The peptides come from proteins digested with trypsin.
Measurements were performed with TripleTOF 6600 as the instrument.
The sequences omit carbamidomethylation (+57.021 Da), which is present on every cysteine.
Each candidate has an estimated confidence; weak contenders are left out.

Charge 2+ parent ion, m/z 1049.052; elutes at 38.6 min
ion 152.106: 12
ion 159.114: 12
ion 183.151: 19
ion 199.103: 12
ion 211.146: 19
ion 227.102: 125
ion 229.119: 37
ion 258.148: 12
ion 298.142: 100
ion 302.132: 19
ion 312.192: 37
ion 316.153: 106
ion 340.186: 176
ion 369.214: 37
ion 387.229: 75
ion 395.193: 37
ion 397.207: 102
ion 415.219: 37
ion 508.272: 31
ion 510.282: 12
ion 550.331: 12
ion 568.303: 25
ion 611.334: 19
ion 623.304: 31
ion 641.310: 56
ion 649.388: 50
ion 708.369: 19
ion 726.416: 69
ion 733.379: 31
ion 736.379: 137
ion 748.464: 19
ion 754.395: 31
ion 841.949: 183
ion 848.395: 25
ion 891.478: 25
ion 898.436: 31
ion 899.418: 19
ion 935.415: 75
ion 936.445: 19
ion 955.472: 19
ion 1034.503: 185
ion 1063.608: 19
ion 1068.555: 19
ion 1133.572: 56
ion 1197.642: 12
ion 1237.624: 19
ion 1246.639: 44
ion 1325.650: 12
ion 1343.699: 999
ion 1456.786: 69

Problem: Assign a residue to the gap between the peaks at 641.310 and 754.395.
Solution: The distance between the peaks is 113.085, which fits the residue mass of leucine or isoleucine (L/I), 113.084.

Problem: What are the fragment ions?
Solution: 733.379 [y7+], 848.395 [y8+], 935.415 [y9+], 1034.503 [y10+], 1133.572 [y11+], 1246.639 [y12+], 1343.699 [y13+], 1456.786 [y14+], 841.949 [y16++], 891.478 [y17++], 229.119 [b2+], 316.153 [b3+], 415.219 [b4+], 641.310 [b6+], 754.395 [b7+], 1063.608 [b10+], 258.148 [y2-H2O+], 298.142 [b3-H2O+], 397.207 [b4-H2O+], 623.304 [b6-H2O+], 736.379 [b7-H2O+], 211.146 [internal-IP], 227.102 [internal-PE], 302.132 [internal-DSV], 340.186 [internal-PEI], 649.388 [internal-PEIPLV]

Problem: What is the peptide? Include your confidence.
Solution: IDSVPEIPLVVSDSAEGIEK (99%)

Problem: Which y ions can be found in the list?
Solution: y7, y8, y9, y10, y11, y12, y13, y14, y16 and y17.

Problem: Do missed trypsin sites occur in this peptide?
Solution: No.

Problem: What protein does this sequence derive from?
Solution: 60S ribosomal protein (CEY00_Acc24804, A0A2R6PX08), residues 150 to 169.